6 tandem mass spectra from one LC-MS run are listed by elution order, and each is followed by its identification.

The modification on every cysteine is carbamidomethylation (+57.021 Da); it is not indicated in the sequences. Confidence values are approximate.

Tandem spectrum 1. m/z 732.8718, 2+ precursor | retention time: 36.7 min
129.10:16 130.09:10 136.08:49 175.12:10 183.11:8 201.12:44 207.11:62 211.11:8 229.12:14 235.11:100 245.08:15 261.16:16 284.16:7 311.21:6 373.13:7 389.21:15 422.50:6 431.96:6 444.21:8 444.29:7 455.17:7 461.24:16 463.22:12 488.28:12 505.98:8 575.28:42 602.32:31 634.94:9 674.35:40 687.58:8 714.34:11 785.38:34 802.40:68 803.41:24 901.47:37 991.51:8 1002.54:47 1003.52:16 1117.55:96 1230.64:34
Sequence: YAIDTVQVNGQEK
Assignment confidence: confident
Calculated monoisotopic mass: 1463.7256 Da
Matched intensity: 76%
Annotation: y1-H2O (129.10) | y1-NH3 (130.09) | imm. Y (136.08) | int(TV-H2O) (183.11) | int(TV) (201.12) | a2 (207.11) | int(ID) (229.12) | b2 (235.11) | y4-NH3 (444.21) | y4 (461.24) | b4 (463.22) | y5 (575.28) | y6 (674.35) | y7-NH3 (785.38) | y7 (802.40) | y8 (901.47) | y9 (1002.54) | y10 (1117.55) | y11 (1230.64)

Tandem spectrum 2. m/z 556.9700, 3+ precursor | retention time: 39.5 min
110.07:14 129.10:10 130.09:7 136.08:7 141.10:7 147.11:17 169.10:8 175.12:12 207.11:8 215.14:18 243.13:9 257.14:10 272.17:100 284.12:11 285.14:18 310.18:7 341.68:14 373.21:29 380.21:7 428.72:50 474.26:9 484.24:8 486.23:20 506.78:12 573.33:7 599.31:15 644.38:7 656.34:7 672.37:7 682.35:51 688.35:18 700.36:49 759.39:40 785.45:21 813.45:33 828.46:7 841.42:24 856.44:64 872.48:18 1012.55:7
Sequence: RAEEITIPADVTPEK
Assignment confidence: fairly confident
Calculated monoisotopic mass: 1667.8730 Da
Matched intensity: 66%
Annotation: y1-H2O (129.10) | y1-NH3 (130.09) | int(PA-CO) (141.10) | y1 (147.11) | int(PA) (169.10) | int(IT) (215.14) | int(EI) (243.13) | int(PAD) (284.12) | b6-H2O 2+ (341.68) | y3 (373.21) | y8 2+ (428.72) | y4 (474.26) | int(PADVT) (484.24) | b4 (486.23) | y5 (573.33) | b5 (599.31) | a6 (672.37) | b6-H2O (682.35) | y6 (688.35) | b6 (700.36) | y7 (759.39) | a7 (785.45) | b7 (813.45) | y8 (856.44)

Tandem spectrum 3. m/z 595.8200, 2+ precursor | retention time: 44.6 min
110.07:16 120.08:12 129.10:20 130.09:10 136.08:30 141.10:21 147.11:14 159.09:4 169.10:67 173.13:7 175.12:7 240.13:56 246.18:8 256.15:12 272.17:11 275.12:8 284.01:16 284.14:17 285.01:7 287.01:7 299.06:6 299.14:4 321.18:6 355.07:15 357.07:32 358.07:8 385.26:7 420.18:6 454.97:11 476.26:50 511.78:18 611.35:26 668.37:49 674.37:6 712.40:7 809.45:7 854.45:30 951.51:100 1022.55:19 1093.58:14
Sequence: PAAPWGPELPR
Assignment confidence: confident
Calculated monoisotopic mass: 1189.6244 Da
Matched intensity: 66%
Annotation: a2 (141.10) | imm. W (159.09) | b2 (169.10) | y1 (175.12) | b3 (240.13) | int(PW-CO) (256.15) | y2 (272.17) | int(PW) (284.14) | y3 (385.26) | y8 2+ (476.26) | y9 2+ (511.78) | y5 (611.35) | y6 (668.37) | y7 (854.45) | y8 (951.51) | y9 (1022.55) | y10 (1093.58)

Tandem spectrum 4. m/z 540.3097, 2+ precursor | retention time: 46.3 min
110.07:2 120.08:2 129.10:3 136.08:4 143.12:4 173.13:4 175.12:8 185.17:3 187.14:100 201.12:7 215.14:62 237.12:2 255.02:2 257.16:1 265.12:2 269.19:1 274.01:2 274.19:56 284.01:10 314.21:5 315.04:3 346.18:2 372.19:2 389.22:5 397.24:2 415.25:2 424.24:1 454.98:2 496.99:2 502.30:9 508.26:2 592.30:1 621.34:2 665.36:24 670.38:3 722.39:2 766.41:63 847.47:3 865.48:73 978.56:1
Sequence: TLVTYLDVR
Assignment confidence: confident
Calculated monoisotopic mass: 1078.6023 Da
Matched intensity: 90%
Annotation: imm. Y (136.08) | int(VT-CO) (173.13) | y1 (175.12) | a2 (187.14) | int(VT) (201.12) | b2 (215.14) | int(TY-CO) (237.12) | y2-NH3 (257.16) | int(TY) (265.12) | y2 (274.19) | b3 (314.21) | y3-NH3 (372.19) | y3 (389.22) | b4-H2O (397.24) | b4 (415.25) | y7-H2O 2+ (424.24) | y4 (502.30) | y5 (665.36) | y6 (766.41) | y7-H2O (847.47) | y7 (865.48) | y8 (978.56)

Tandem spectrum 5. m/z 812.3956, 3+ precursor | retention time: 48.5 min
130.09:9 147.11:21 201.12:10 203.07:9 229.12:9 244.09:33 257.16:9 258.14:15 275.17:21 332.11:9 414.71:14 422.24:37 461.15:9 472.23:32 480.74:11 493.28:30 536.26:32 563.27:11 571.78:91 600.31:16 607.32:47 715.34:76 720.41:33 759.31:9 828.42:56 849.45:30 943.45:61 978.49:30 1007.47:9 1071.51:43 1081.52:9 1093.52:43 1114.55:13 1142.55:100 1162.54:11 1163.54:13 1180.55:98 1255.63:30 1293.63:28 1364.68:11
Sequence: RLSDQDLDQALSDEELNAFQK
Assignment confidence: confident
Calculated monoisotopic mass: 2434.1612 Da
Matched intensity: 95%
Annotation: y1-NH3 (130.09) | y1 (147.11) | int(LS) (201.12) | int(SD) (203.07) | int(DL) (229.12) | int(DQ) (244.09) | y2-H2O (257.16) | y2-NH3 (258.14) | y2 (275.17) | int(SDE) (332.11) | b7 2+ (414.71) | y3 (422.24) | int(SDEE) (461.15) | y8-H2O 2+ (480.74) | y4 (493.28) | b9 2+ (536.26) | b10-NH3 2+ (563.27) | b10 2+ (571.78) | b5 (600.31) | y5 (607.32) | b6 (715.34) | y6 (720.41) | b7 (828.42) | y7 (849.45) | b8 (943.45) | y8 (978.49) | b18 2+ (1007.47) | b9 (1071.51) | y9 (1093.52) | a10 (1114.55) | b10 (1142.55) | y10-H2O (1162.54) | y10 (1180.55) | b11 (1255.63) | y11 (1293.63) | y12 (1364.68)

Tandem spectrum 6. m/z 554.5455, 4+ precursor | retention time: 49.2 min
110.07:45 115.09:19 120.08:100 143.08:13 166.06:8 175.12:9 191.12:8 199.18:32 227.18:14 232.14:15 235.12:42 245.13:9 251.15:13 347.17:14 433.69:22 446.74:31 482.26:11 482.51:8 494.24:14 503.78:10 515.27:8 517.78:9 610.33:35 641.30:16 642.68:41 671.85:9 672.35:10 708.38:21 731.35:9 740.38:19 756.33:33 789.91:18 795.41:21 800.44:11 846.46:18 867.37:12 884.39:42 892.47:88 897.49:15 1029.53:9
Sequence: AAFPHLVHAELHPSSFWLR
Assignment confidence: confident
Calculated monoisotopic mass: 2214.1487 Da
Matched intensity: 68%
Annotation: imm. H (110.07) | a2 (115.09) | imm. F (120.08) | b2 (143.08) | y1 (175.12) | int(PH) (235.12) | int(FP) (245.13) | int(HL) (251.15) | y7 2+ (446.74) | y16 4+ (482.26) | y16 4+ isotope (482.51) | y8 2+ (515.27) | y15 3+ (610.33) | y16 3+ (642.68) | y11 2+ (671.85) | y11 2+ isotope (672.35) | y5 (708.38) | y12 2+ (740.38) | y13 2+ (789.91) | y6 (795.41) | y14 2+ (846.46) | y7 (892.47) | y8 (1029.53)

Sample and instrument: The sample under study is from Homo sapiens. MS/MS fragmentation: HCD.